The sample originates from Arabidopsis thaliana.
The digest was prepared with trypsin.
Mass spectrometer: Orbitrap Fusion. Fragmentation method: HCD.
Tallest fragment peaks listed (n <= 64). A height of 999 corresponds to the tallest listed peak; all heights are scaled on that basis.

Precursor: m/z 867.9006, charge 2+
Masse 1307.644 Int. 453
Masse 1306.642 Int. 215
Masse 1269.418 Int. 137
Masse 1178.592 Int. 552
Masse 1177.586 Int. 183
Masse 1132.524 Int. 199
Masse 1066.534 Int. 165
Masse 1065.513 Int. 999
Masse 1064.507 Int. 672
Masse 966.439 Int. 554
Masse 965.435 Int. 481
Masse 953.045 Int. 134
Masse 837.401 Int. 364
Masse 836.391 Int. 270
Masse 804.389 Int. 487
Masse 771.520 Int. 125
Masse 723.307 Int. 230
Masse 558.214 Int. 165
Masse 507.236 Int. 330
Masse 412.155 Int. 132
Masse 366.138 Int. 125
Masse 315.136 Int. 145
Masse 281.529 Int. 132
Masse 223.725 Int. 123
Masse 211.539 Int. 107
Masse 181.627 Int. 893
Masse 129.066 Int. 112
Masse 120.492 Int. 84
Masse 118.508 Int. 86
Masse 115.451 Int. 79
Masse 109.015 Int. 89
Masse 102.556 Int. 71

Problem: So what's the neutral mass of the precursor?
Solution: Subtract 1.00728 from the m/z and multiply the result by 2: 1733.787 Da.

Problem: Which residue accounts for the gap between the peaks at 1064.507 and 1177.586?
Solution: Gap: 113.079 | Match: leucine or isoleucine (L/I) | Residue mass: 113.084

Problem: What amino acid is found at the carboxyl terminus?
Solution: It is arginine (R).

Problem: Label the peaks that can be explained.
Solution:
507.236 y_4
723.307 y_6 +TD
836.391 y_7 +L
965.435 y_8 +E
1064.507 y_9 +V
1177.586 y_10 +I
1306.642 y_11 +E
129.066 b_2 +AG
558.214 b_6
966.439 y_8 M+1

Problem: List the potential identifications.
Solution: AGDGQEIVELTDSNMR [99%]